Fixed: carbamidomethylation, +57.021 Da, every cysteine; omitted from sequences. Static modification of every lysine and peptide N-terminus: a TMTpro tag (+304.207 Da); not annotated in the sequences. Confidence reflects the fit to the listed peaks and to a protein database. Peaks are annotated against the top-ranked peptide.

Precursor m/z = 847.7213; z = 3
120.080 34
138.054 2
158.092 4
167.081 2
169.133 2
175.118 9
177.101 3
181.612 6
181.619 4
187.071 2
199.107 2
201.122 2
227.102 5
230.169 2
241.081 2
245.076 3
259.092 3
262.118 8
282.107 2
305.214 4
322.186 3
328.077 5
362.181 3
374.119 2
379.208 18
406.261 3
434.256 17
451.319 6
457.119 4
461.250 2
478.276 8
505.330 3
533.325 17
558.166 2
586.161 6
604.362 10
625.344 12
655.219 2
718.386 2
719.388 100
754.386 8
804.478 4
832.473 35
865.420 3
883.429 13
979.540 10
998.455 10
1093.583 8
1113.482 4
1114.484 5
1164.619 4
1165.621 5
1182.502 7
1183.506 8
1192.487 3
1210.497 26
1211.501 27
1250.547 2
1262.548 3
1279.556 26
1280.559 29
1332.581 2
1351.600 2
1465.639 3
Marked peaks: 175.118 (y1 +R), 322.186 (y2 +F), 379.208 (y3 +G), 478.276 (y4 +V), 625.344 (y5 +F), 754.386 (y6 +E), 883.429 (y7 +E), 998.455 (y8 +D), 1113.482 (y9 +D), 434.256 (b1 +E), 533.325 (b2 +V), 604.362 (b3 +A), 719.388 (b4 +D), 832.473 (b5 +I), 979.540 (b6 +F), 1093.583 (b7 +N), 1164.619 (b8 +A), 158.092 (y1-NH3), 362.181 (y3-NH3), 461.250 (y4-NH3), 865.420 (y7-H2O), 1182.502 (y10-H3PO4), 1279.556 (y11-H3PO4), 406.261 (a1), 505.330 (a2), 804.478 (a5), 187.071 (internal-AD), 241.081 (internal-EE-H2O), 245.076 (internal-DE), 259.092 (internal-EE), 262.118 (internal-FN), 374.119 (internal-DEE), 120.080 (imm F), 305.214 (tag ion), 1114.484 (y9 13C), 1165.621 (b8 13C), 1183.506 (y10-H3PO4 13C), 1280.559 (y11-H3PO4 13C)
Ranked matches:
* EVADIFNAPS[Phospho]DDEEFVGFR - 99%
Modified residues: phosphorylation on S10
Formula: C104[13C]7H163N24[15N]2O40P
Error: -0.5 ppm
Backbone bonds with an ion: 17 of 18
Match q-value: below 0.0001
Taxon: Homo sapiens
Stretches of unproven order: P9-S10

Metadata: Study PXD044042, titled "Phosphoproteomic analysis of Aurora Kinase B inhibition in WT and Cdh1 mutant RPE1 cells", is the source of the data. Source species: Homo sapiens. The protein sample was treated with trypsin for digestion. Acquisition: HCD on Orbitrap Eclipse.